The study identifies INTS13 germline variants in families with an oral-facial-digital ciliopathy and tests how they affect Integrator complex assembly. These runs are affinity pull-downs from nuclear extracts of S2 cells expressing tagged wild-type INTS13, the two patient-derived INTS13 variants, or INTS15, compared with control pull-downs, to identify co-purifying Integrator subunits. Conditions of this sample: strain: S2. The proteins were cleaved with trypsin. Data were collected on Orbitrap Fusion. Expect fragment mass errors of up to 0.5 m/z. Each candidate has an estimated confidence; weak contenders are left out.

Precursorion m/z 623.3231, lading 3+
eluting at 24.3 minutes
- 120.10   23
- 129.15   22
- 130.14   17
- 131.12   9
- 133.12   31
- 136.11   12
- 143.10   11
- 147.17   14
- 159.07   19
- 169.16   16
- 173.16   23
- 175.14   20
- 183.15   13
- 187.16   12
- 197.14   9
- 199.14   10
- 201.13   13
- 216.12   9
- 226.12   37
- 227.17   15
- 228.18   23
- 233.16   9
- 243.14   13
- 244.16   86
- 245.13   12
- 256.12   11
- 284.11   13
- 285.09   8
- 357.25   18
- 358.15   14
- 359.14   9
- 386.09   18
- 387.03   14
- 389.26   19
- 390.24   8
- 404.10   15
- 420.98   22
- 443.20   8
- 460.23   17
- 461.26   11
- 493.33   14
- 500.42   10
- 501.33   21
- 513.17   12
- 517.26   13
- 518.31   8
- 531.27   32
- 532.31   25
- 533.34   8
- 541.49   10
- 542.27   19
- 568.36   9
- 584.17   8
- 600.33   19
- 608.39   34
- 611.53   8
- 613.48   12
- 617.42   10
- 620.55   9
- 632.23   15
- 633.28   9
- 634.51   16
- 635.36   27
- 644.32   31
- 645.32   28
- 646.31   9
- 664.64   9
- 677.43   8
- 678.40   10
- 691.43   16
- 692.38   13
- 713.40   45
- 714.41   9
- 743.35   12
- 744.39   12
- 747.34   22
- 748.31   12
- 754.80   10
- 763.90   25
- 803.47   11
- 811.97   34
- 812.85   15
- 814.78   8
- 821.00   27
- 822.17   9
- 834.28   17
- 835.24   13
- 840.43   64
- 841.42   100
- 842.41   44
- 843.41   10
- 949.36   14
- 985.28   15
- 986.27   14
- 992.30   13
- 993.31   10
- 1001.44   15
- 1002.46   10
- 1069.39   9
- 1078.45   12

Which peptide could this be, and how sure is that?
* GGLNTPLHESDFSGVLPK, probability 0.99

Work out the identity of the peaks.
120.10 imm F | 147.17 y1 | 226.12 y2-H2O | 228.18 b3 | 244.16 y2 | 357.25 y3 | 443.20 b5 | 460.23 b9^2 | 513.17 y5 | 600.33 y6 | 608.39 y11^2 | 678.40 b13^2 | 713.40 y13^2 | 747.34 y7 | 748.31 y7 iso1 | 763.90 y14^2 | 811.97 y15-H2O^2 | 821.00 y15^2 | 949.36 y9 | 1078.45 y10

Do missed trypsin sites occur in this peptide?
Missed cleavages: none.

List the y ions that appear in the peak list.
y1, y2, y3, y5, y6, y7, y9, y10, y11, y13, y14 and y15.